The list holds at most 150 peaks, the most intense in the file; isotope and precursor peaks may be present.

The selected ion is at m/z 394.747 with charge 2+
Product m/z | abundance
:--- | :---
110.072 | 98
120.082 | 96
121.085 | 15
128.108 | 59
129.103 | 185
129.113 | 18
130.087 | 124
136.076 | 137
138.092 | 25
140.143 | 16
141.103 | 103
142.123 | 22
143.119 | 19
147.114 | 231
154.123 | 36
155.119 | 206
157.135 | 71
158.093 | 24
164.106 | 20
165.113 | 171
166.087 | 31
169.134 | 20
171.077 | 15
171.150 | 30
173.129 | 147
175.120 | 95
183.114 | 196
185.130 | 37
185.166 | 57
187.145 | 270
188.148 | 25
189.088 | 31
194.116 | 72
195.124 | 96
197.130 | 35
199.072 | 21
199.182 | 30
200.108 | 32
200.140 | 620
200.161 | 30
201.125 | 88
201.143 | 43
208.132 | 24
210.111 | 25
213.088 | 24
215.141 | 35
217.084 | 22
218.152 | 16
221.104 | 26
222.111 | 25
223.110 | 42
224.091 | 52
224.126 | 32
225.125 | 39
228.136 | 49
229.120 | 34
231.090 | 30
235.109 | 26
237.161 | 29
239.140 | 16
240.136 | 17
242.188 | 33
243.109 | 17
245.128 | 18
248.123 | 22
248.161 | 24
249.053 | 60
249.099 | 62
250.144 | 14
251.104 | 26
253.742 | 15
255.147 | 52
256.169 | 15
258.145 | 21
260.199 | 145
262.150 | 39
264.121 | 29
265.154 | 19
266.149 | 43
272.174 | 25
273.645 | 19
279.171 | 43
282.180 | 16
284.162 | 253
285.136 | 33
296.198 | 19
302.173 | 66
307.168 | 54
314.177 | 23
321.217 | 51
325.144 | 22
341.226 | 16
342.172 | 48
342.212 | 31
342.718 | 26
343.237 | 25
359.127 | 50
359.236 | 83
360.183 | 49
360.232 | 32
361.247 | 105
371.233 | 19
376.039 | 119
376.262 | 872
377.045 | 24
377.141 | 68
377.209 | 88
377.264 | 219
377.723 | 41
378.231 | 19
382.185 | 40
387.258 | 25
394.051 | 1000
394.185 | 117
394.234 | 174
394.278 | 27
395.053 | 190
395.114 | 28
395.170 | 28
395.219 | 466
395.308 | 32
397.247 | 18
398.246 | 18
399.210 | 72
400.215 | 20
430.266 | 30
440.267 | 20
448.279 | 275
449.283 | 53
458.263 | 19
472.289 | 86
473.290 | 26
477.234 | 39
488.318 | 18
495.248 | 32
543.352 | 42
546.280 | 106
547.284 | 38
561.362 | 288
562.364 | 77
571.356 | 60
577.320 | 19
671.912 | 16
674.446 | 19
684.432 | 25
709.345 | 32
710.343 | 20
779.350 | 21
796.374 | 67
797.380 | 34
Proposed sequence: NILSTLK
Estimated probability: 45%
Also possible: NLISTLK 45%
Leucine and isoleucine cannot be told apart here.
Neutral mass: 787.479 Da
Peak identities (best match): y1-H2O (129.103); y1-NH3 (130.087); y1 (147.114); a2 (200.140); a2 M+1 (201.143); b2 (228.136); y2-H2O (242.188); y2 (260.199); int LST-H2O (284.162); int LST (302.173); y3-H2O (343.237); y3 (361.247); y4-H2O (430.266); y4 (448.279); y4 M+1 (449.283); y5-H2O (543.352); y5 (561.362); y5 M+1 (562.364); y6 (674.446)

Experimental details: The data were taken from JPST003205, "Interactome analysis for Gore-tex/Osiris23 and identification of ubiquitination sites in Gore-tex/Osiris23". In terms of species, the sample is from Drosophila melanogaster. The proteins had been digested by trypsin.